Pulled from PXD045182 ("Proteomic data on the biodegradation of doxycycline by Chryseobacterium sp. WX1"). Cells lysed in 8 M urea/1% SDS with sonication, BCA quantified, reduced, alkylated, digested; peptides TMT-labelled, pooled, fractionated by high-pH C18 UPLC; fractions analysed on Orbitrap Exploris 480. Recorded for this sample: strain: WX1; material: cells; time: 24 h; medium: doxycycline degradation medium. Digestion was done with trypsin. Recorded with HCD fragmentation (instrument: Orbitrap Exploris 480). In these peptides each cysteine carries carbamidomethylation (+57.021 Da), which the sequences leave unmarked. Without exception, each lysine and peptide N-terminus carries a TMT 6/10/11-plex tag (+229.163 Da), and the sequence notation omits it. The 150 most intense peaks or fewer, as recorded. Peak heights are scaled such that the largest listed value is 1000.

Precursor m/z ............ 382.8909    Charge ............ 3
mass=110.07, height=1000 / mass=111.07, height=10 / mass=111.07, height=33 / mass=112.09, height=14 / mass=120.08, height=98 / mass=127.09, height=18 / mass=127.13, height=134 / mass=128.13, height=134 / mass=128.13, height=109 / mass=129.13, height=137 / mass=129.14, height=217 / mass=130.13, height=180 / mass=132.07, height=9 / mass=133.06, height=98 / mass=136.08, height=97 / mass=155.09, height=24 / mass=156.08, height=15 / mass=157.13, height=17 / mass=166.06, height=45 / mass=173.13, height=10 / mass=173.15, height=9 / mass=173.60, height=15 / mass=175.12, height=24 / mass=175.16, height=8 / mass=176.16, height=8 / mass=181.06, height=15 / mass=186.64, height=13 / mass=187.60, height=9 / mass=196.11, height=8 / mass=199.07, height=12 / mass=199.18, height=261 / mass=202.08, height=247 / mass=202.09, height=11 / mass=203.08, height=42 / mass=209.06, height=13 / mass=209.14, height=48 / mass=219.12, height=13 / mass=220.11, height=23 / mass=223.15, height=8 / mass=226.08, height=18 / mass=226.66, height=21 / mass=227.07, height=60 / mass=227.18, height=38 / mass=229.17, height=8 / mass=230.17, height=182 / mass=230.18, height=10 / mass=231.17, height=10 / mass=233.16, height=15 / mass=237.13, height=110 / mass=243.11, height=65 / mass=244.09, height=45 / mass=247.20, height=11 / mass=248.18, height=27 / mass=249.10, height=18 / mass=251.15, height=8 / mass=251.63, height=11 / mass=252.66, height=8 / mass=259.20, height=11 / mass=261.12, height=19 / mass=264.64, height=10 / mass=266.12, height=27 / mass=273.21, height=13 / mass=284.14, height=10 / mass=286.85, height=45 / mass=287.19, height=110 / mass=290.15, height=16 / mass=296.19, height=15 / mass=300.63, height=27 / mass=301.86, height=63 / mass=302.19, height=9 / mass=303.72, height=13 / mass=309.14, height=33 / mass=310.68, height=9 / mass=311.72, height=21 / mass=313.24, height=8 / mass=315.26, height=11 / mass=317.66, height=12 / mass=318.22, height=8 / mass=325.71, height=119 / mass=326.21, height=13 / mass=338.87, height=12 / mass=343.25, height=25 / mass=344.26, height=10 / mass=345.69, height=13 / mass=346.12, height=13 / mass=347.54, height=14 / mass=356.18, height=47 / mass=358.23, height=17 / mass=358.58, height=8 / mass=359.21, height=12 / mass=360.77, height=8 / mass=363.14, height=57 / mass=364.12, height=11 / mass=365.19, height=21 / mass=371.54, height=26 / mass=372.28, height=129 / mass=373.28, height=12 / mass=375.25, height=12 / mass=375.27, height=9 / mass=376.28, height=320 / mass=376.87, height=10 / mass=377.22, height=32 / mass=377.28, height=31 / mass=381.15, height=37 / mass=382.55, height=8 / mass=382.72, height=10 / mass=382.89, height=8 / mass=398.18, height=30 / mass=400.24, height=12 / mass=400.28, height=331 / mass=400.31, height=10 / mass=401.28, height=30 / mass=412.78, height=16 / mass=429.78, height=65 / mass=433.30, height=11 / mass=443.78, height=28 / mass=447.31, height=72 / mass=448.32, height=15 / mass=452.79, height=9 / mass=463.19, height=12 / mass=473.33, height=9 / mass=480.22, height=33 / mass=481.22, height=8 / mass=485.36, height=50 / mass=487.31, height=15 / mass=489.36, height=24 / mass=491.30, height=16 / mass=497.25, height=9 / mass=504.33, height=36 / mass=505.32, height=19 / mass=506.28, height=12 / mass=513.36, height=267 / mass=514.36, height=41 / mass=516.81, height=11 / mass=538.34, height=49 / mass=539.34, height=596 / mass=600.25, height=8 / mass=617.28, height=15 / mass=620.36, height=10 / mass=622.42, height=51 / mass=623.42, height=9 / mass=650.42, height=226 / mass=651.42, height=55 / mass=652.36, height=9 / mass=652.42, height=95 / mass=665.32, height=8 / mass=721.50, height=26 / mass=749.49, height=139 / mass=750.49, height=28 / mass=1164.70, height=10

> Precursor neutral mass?
Neutral mass: 1145.651 Da; formula: (m/z − 1.00728) × 3.

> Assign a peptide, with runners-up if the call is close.
1. GLLHVHQN, probability 99%

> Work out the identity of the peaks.
110.07: imm. H; 111.07: imm. H M+1; 127.13: tag reporter; 128.13: tag reporter; 128.13: tag reporter; 129.13: tag reporter; 129.14: tag reporter; 130.13: tag reporter; 133.06: y1; 199.18: int. LL-CO; 209.14: int. HV-CO; 223.15: int. LH-CO; 227.18: int. LL; 230.17: tag ion; 231.17: tag ion M+1; 237.13: int. HV; 243.11: y2-H2O; 244.09: y2-NH3; 251.15: int. LH; 259.20: a1; 261.12: y2; 266.12: int. HQ; 287.19: b1; 309.14: y5-NH3++; 317.66: y5++; 325.71: b4++; 326.21: b4++ M+1; 365.19: int. VHQ; 372.28: a2; 373.28: a2 M+1; 375.25: b5++; 377.22: precursor-NH3+++; 381.15: y3-NH3; 382.89: precursor+++; 398.18: y3; 400.28: b2; 401.28: b2 M+1; 443.78: b6++; 480.22: y4-NH3; 481.22: y4-NH3 M+1; 485.36: a3; 497.25: y4; 513.36: b3; 514.36: b3 M+1; 617.28: y5-NH3; 622.42: a4; 623.42: a4 M+1; 650.42: b4; 651.42: b4 M+1; 721.50: a5; 749.49: b5; 750.49: b5 M+1

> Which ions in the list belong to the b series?
b1, b2, b3, b4, b5 and b6.

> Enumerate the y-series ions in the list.
y1, y2, y3, y4 and y5.

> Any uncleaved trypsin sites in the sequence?
It has none.

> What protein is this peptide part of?
Dihydrofolate synthase/folylpolyglutamate synthase (EU348_18940, A0A411DRZ6, Chryseobacterium indologenes), residues 270 to 277 (other genes whose proteins hold it: 3).